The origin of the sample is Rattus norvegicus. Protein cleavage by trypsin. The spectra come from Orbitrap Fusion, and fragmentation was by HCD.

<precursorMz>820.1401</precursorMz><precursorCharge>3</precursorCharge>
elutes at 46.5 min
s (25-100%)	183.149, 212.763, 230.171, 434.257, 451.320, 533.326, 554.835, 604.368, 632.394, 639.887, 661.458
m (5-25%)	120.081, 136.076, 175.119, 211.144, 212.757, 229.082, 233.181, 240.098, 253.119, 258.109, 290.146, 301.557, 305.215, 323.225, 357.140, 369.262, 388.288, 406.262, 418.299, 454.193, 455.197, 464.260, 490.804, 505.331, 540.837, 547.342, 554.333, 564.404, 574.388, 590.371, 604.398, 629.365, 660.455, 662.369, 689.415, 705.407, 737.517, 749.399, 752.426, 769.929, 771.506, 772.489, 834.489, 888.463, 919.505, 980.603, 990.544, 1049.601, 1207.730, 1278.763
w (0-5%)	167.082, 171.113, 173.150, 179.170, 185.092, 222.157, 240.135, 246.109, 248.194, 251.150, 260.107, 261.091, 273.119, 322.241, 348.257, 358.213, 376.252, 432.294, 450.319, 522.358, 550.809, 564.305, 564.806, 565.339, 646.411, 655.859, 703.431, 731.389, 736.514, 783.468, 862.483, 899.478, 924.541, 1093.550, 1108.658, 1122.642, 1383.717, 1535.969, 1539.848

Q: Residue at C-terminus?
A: K (lysine).

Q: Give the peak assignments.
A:
tag ion	305.215
b1^2	369.262
y1	451.320
b3^2	490.804
b5^2	554.835
y2	564.404
b6^2	604.368
b7^2	639.887
y3	661.458
b8^2	705.407
y11-NH3^2	731.389
b1	737.517
b9^2	769.929
y4-H2O	771.506
y4-NH3	772.489
b11^2	899.478
b3	980.603
y6	1049.601
b5	1108.658
b6	1207.730
b7	1278.763

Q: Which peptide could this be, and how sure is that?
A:
  [TMTpro]-K[TMTpro]QDGAVAMEMQPLK[TMTpro] | 99%

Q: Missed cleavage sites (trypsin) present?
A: The peptide has 1, after K1.